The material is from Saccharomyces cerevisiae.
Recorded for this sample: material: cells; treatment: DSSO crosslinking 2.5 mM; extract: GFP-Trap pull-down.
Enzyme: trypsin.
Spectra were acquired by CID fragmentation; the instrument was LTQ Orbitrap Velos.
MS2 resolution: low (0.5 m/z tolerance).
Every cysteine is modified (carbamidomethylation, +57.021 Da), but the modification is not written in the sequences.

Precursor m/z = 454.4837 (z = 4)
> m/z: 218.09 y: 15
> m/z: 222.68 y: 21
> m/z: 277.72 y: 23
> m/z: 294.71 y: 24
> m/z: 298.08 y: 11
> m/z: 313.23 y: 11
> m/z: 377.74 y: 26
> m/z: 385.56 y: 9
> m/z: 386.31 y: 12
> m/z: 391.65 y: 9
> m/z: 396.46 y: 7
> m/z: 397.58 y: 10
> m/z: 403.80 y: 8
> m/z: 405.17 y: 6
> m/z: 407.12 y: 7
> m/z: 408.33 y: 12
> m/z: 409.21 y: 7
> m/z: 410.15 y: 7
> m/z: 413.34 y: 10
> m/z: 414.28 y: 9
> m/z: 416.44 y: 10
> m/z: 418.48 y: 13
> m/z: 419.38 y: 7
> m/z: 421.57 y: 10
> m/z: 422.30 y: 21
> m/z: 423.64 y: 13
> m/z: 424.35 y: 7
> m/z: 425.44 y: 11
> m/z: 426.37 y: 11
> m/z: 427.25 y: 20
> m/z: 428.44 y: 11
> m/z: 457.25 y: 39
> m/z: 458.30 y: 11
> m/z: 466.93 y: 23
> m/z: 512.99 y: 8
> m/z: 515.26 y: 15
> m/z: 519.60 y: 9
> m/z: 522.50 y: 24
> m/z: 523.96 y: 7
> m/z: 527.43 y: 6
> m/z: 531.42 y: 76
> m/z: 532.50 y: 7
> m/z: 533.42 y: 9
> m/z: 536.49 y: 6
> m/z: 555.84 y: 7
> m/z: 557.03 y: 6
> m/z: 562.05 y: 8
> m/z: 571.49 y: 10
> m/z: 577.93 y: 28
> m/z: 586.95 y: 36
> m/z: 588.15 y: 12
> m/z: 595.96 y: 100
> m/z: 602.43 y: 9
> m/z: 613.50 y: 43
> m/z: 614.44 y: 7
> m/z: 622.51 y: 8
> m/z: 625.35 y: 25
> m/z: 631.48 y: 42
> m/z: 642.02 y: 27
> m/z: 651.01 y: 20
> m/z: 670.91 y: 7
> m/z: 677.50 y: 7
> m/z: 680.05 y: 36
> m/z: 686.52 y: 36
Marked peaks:
m/z 218.09: y2
m/z 515.26: y5
m/z 602.43: y6
m/z 416.44: y8²⁺
m/z 466.93: y9²⁺
m/z 531.42: y10²⁺
m/z 595.96: y11²⁺
m/z 631.48: y12²⁺
m/z 680.05: y13²⁺
m/z 386.31: b3
m/z 457.25: b4
m/z 625.35: b6
m/z 313.23: b6²⁺
m/z 377.74: b7²⁺
m/z 651.01: b12²⁺
m/z 686.52: b13²⁺
m/z 427.25: y4-NH3
m/z 458.30: b4 isotope
Assignment: KQEAPAEETKTSAPEAK [almost certain]
Mods: none
Molecular formula: C76H127N21O30
Calculated mass: 1813.9058 Da
Precursor error: -0.0 ppm
Share of listed intensity explained: 48%
Backbone bonds with an ion: 11 of 16
Source protein: Dihydrolipoyllysine-residue acetyltransferase component of pyruvate dehydrogenase complex, mitochondrial (LAT1, P12695)
Position in protein: 147-163
Taxon: Saccharomyces cerevisiae